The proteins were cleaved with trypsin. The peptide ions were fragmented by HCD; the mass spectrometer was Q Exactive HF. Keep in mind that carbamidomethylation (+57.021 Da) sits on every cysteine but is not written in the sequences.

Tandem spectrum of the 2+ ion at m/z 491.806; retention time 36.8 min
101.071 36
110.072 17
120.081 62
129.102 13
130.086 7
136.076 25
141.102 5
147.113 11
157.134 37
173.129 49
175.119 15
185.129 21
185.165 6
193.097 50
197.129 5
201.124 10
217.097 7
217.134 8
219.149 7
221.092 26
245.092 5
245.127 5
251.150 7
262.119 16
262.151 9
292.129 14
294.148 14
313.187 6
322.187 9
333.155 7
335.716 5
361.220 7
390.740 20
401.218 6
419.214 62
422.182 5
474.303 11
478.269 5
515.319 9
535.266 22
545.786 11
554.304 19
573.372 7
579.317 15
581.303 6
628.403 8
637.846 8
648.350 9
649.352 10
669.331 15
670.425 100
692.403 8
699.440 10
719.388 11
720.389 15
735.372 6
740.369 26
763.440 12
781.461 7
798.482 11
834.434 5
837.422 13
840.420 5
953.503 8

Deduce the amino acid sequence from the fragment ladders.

The precursor at m/z 491.806, charge 2+, has a neutral mass of 981.597 Da.

y ladder, starting at 19.018 for water plus a proton, read from the C-terminus:
y1 175.119: +156.101 = R
y2 262.151: +87.032 = S
y3 361.220: +99.069 = V
y4 474.303: +113.083 = L/I
y5 573.372: +99.069 = V
y6 670.425: +97.053 = P
y7 798.482: +128.057 = Q
Going from the last y ion to the whole peptide (MH+): 184.12 = possibly A + L/I (order not shown)

We read the b series from the N-terminus, starting from a proton (1.007):
b2 185.129: +184.122 = possibly A + L/I (order not shown)
b3 313.187: +128.058 = Q

Result: [gap 184.122]QPVLVSR, incomplete where a mass is shown. I and L are not distinguished.

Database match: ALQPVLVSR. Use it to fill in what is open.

184.122: AL, 184.121 by calculation
Calculated mass 981.597 Da; observed 981.597 Da.

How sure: very high, 99%
Ion assignments:
- 175.119: y1
- 262.151: y2
- 361.220: y3
- 474.303: y4
- 573.372: y5
- 670.425: y6
- 335.716: y6²⁺
- 798.482: y7
- 185.129: b2
- 313.187: b3
- 245.127: y2-NH3
- 781.461: y7-NH3
- 390.740: y7-H2O²⁺
- 157.134: a2
- 101.071: imm Q
Probably co-isolated: GYALTAIM[Oxidation]K/2 at m/z 492.26, with y1 147.113, b2 221.092, b3 292.129, y2 294.148, y4 478.269, y5 579.317, y6 692.403, y7 763.440, b8 837.422